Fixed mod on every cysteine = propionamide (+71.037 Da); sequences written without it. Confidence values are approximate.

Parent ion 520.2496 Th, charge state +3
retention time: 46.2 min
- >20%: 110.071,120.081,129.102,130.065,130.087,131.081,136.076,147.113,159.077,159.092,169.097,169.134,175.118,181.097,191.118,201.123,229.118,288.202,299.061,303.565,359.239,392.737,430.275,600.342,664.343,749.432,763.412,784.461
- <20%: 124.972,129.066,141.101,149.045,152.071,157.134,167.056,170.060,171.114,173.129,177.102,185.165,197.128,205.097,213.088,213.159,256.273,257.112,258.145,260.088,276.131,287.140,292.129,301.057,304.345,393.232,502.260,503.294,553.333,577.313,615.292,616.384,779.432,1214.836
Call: ASSSGGYWVSM[Oxidation]AAIR
Certainty: 0.99
Molecular formula: C67H103N19O22S
Monoisotopic mass: 1557.7246 Da
Matched intensity: 29%
Protein's organism: Bos taurus
Measured neutral mass: 1557.727 Da
Order not shown by the fragments: A1-S2, S3-W8
Ions assigned: 131.081 -> a2, 136.076 -> immonium Y, 159.077 -> b2, 159.092 -> immonium W, 175.118 -> y1, 288.202 -> y2, 359.239 -> y3, 430.275 -> y4, 577.313 -> y5, 600.342 -> y6-CH4SO, 664.343 -> y6, 763.412 -> y7

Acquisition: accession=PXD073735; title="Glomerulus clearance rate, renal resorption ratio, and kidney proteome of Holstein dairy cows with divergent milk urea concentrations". The biological source of the sample is Bos taurus. Sample details: strain: German Holstein; material: kidney cortex and medulla; medium: total mixed ration, 15% crude protein. Proteolysis: trypsin. MS/MS acquired on Q Exactive HF.